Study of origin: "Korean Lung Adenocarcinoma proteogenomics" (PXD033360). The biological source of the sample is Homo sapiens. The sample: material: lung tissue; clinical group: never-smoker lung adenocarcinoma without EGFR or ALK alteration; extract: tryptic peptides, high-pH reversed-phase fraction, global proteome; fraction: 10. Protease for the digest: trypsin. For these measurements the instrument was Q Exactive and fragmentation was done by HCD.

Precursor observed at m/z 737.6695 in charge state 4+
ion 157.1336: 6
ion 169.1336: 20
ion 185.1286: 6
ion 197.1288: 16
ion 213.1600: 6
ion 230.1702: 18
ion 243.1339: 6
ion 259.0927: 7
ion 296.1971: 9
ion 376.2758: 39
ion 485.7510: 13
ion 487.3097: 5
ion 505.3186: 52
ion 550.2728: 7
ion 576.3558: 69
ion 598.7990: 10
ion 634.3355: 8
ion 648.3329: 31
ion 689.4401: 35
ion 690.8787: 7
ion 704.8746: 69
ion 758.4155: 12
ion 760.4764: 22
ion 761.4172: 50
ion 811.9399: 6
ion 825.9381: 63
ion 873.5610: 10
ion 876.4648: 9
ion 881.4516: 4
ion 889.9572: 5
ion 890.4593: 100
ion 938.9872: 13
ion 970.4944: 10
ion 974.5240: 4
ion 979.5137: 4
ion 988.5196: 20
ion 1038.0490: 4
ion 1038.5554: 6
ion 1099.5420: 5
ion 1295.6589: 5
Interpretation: (tmt)-AWRDPDEPVLLEEPVVLALAEK(tmt)
Estimated probability: 0.99
Lower-ranked matches: none found
Calculated monoisotopic mass: 2946.6472 Da
Precursor mass error: +0.6 ppm
Backbone bonds with an ion: 17 of 21
Protein match: Aldo-keto reductase family 1 member A1 (AKR1A1, P14550)
Location: 219-240
Observed mass: 2946.649 Da
Peaks accounted for:
157.1336 → internal LA-28
169.1336 → internal PV-28
185.1286 → internal LA
197.1288 → internal PV
213.1600 → internal VL
230.1702 → whole tag
243.1339 → internal LE
259.0927 → internal EE
296.1971 → internal PVV
376.2758 → y1
485.7510 → b6^2
487.3097 → y2-18
505.3186 → y2
550.2728 → b7^2
576.3558 → y3
598.7990 → b8^2
648.3329 → b9^2
689.4401 → y4
704.8746 → b10^2
758.4155 → b4
760.4764 → y5
761.4172 → b11^2
825.9381 → b12^2
873.5610 → y6
881.4516 → b13-18^2
890.4593 → b13^2
938.9872 → b14^2
970.4944 → b6
979.5137 → b15-18^2
988.5196 → b15^2
1038.0490 → b16^2
1038.5554 → b16^2 13C
1099.5420 → b7
1295.6589 → b9